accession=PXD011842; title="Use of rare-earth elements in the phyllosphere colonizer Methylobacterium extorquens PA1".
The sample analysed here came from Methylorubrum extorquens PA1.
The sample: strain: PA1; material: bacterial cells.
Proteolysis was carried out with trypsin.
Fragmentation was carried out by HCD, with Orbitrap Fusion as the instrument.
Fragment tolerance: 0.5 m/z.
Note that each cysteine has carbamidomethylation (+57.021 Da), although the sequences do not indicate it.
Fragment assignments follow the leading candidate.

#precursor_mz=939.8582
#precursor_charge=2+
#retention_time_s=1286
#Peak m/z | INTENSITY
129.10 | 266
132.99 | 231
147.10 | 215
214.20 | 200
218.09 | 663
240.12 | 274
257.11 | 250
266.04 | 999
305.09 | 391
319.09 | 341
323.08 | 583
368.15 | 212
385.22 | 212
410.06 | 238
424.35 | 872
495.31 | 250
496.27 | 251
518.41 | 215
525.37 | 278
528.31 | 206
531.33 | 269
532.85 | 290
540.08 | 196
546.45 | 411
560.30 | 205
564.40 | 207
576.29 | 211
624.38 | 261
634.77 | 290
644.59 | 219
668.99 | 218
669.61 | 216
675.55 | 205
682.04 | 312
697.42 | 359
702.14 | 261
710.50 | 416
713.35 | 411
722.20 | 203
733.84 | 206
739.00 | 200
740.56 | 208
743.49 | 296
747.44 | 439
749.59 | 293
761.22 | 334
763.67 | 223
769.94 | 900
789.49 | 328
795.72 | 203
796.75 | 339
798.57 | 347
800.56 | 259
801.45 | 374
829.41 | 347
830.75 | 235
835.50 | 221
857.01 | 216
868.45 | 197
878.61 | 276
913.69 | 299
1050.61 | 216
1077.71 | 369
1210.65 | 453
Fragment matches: y2+ at 266.04, y3+ at 323.08, y4+ at 424.35, y5+ at 525.37, y8+ at 829.41, b5+ at 546.45, b9+ at 1050.61, b10+ at 1210.65, b5-H2O+ at 528.31, a5+ at 518.41
Interpretation: NGTCLKCDTCGSTTGCS [0.90]
Modified residues: only the fixed ones; Theoretical neutral mass: 1877.7012 Da; Error: +0.3 ppm; Bond coverage: 7 of 16; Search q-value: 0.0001; Observed mass: 1877.702 Da; Residues the ladder does not order: N1-L5, K6-T9, G11-S12, C16-S17